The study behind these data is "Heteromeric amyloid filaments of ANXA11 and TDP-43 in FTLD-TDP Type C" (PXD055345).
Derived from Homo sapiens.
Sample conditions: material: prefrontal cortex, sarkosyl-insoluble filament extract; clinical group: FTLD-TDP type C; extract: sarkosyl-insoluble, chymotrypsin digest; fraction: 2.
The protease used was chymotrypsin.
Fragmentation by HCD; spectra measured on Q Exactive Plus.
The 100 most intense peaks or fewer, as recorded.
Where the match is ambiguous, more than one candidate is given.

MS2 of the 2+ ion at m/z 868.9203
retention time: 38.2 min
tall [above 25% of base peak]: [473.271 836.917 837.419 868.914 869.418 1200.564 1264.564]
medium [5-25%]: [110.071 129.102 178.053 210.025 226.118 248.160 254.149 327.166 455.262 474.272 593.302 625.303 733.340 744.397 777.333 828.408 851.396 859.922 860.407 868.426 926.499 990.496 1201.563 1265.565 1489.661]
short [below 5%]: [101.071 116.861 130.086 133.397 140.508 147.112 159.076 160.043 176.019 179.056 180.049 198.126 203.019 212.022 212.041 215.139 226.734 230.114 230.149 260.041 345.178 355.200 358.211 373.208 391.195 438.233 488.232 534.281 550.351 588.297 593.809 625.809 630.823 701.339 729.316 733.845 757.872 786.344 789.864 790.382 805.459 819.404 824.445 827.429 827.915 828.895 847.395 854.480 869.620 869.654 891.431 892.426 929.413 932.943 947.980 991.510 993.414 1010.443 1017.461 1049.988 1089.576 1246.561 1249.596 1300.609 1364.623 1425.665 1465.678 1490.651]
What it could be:
  GTLTDC[Carbamidomethyl]VVM[Oxidation]RDPQTK	very high
Theoretical neutral mass: 1735.8233 Da
Intensity explained: 77%
Cleavages seen: 12 of 14
Protein match: Heterogeneous nuclear ribonucleoprotein A3 (HNRNPA3, P51991)
Species: Homo sapiens
Residues whose order the peaks leave open: G1-T2, P12-Q13
Fragment matches: y1 (147.11); y2 (248.16); y4 (473.27); y5 (588.30); y6 (744.40); y7 (891.43); y8 (990.50); y9 (1089.58); y10 (1249.60); y10^2 (625.30); y11 (1364.62); y12 (1465.68); y12^2 (733.34); b2 (159.08); b4 (373.21); b5 (488.23); b11 (1264.56); b13 (1489.66); y1-H2O (129.10); y1-NH3 (130.09); y2-H2O (230.15); y3-H2O (358.21); y4-H2O (455.26); y7-CH4SO (827.43); y8-CH4SO (926.50); y10-CH4SO^2 (593.30); y12-CH4SO^2 (701.34); b3-H2O (254.15); b4-H2O (355.20); b7-H2O (729.32); b11-CH4SO (1200.56); b11-H2O (1246.56); precursor-CH4SO^2 (836.92); precursor-NH3^2 (860.41); precursor^2 (868.91); internal-TL (215.14); internal-PQ (226.12); internal-QT (230.11); internal-PQT (327.17); Q immonium (101.07); y4+i (474.27); y10-CH4SO^2+i (593.81); y10^2+i (625.81); y12^2+i (733.85); precursor-CH4SO^2+i (837.42); precursor^2+i (869.42); b11-CH4SO+i (1201.56); b11+i (1265.57)